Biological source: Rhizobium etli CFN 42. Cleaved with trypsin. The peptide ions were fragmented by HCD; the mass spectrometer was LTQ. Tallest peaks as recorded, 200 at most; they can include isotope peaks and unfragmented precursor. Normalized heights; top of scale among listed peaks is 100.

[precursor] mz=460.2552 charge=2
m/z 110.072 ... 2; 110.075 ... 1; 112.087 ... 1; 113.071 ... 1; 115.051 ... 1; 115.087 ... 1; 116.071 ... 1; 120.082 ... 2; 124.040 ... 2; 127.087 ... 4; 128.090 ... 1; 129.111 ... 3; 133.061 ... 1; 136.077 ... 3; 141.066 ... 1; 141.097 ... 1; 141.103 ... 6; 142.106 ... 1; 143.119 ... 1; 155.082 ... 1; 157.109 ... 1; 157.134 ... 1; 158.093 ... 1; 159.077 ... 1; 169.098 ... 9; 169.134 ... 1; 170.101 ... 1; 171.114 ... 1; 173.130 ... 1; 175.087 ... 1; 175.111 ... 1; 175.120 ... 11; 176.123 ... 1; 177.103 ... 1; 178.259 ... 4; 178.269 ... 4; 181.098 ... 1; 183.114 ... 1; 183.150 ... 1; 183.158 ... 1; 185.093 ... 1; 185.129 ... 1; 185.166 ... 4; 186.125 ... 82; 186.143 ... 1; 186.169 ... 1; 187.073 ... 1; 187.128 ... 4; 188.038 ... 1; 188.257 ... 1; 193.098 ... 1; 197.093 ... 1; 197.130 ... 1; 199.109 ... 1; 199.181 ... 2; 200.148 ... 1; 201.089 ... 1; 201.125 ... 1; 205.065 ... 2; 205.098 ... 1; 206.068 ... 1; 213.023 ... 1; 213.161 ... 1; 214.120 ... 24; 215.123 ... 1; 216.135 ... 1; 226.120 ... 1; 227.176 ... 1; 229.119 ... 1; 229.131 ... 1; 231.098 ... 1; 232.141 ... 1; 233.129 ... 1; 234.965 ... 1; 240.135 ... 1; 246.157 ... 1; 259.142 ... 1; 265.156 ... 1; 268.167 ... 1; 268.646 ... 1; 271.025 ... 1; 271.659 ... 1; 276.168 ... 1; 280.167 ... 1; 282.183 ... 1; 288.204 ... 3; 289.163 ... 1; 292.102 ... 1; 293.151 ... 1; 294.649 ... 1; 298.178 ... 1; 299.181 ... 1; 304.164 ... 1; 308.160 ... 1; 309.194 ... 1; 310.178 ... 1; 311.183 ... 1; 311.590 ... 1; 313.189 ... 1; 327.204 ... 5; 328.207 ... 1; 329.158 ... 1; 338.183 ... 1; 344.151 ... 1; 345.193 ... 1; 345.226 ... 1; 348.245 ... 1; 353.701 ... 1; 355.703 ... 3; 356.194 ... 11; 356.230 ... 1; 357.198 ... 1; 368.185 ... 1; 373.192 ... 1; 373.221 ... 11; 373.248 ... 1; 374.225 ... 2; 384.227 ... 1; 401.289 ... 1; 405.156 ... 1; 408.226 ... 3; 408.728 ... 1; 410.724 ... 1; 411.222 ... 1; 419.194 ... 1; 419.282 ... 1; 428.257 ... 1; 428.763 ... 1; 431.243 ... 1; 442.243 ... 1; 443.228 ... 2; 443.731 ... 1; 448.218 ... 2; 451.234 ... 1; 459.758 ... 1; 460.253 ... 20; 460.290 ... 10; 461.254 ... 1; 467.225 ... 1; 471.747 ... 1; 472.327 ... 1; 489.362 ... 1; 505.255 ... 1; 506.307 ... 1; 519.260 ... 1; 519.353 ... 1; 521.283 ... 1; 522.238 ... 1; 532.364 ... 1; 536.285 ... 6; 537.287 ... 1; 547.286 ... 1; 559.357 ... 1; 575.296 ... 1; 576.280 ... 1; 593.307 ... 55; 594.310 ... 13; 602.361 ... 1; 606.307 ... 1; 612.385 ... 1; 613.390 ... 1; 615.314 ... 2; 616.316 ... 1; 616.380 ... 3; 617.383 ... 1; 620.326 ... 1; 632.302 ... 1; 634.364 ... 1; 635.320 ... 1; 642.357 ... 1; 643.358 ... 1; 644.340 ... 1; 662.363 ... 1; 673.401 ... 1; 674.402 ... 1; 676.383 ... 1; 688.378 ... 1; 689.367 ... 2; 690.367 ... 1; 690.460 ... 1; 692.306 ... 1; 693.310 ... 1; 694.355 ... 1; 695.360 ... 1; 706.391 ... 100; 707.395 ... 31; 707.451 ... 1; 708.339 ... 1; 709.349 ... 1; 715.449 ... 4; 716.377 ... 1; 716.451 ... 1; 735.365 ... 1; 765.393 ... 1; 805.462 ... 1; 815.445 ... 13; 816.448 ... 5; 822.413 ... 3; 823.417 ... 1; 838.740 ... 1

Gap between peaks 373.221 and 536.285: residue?
The distance between the peaks is 163.064, which fits the residue mass of tyrosine (Y), 163.063.

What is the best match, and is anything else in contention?
NVLGYPTR
Estimated confidence: very high, 99%

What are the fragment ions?
706.39: y6; 186.13: a2; 593.31: y5; 707.40: y6 iso1; 214.12: b2; 460.25: p²⁺; 594.31: y5 iso1; 175.12: y1; 373.22: y3; 356.19: y3-NH3; 536.29: y4; 327.20: b3; 185.17: int VL-CO; 136.08: imm(Y); 689.37: y6-NH3; 374.23: y3 iso1; 547.29: b5; 357.20: y3-NH3 iso1; 644.34: b6; 309.19: b3-H2O; 215.12: b2 iso1; 213.16: int VL; 537.29: y4 iso1; 310.18: b3-NH3; 519.26: y4-NH3; 171.11: int LG; 199.11: int PT; 259.14: y2-NH3; 158.09: y1-NH3; 268.65: y4²⁺; 688.38: y6-H2O; 576.28: y5-NH3; 186.17: int VL-CO iso1; 328.21: b3 iso1; 805.46: y7; 384.23: b4; 176.12: y1 iso1; 311.18: b3-NH3 iso1; 690.37: y6-NH3 iso1; 143.12: int LG-CO; 112.09: imm(R-NH3); 181.10: int PT-H2O; 276.17: y2; 157.11: y1-H2O; 353.70: y6²⁺; 575.30: y5-H2O; 197.09: b2-NH3; 356.23: a4; 419.19: int GYPT

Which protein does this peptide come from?
Glucose-6-phosphate isomerase (pgi, Q2KCY8), residues 317 to 324.

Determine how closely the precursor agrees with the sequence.
The computed m/z is 460.2534; the error is therefore +3.8 ppm.